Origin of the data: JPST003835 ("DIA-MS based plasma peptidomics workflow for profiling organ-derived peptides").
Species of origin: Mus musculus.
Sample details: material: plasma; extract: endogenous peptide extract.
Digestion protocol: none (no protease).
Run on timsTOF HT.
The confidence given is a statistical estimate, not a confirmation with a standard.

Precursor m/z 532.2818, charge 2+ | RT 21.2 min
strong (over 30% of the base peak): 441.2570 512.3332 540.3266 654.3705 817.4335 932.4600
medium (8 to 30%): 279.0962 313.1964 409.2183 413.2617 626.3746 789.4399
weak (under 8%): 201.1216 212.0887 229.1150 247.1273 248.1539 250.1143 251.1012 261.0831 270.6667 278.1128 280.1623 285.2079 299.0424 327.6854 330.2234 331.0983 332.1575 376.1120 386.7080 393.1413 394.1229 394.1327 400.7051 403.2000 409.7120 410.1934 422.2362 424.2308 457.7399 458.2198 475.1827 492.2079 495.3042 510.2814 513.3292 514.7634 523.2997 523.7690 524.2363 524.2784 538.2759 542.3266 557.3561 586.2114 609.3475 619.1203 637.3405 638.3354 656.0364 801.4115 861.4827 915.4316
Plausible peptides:
- RGVQVNYDL	very high
Error: +3.0 ppm
Explained intensity: 85%
Bonds covered: 6 of 8
Taxon: Mus musculus
Measured neutral mass: 1062.549 Da
Interpreted peaks: 654.3705 b6, 441.2570 b4, 540.3266 b5, 932.4600 b8, 512.3332 a5, 817.4335 b7, 789.4399 a7, 279.0962 internal YD, 313.1964 b3, 626.3746 a6, 413.2617 a4, 409.2183 b7++, 247.1273 y2, 915.4316 b8-NH3, 458.2198 b8-NH3++, 523.7690 precursor-NH3++, 393.1413 internal NYD, 278.1128 internal NY, 523.2997 b5-NH3, 492.2079 internal VNYD, 251.1012 internal YD-CO, 410.1934 y3, 637.3405 b6-NH3, 424.2308 b4-NH3, 524.2363 y4, 400.7051 b7-NH3++, 327.6854 b6++, 270.6667 b5++